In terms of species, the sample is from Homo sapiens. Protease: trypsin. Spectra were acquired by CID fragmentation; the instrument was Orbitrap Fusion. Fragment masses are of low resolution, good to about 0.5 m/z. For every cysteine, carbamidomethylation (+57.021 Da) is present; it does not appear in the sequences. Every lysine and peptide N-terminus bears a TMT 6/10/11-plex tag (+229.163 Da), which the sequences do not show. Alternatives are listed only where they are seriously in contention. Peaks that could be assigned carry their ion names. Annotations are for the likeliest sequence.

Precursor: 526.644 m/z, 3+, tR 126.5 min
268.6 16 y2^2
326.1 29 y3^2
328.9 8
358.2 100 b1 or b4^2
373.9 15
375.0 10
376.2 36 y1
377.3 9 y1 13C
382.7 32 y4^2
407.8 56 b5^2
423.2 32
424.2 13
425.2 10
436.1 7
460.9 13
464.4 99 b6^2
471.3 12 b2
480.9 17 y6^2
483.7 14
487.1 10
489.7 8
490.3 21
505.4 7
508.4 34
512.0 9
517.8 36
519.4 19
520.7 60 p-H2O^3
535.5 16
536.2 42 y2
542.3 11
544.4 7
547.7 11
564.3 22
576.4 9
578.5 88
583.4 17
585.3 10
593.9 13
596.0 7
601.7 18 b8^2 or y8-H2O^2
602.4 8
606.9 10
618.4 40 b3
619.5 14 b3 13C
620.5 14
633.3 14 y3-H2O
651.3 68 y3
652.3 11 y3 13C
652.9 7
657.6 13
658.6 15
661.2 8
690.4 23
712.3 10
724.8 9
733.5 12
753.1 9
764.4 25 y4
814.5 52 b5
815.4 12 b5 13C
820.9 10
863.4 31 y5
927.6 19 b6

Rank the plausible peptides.
1. QIFPVLDCK, very strong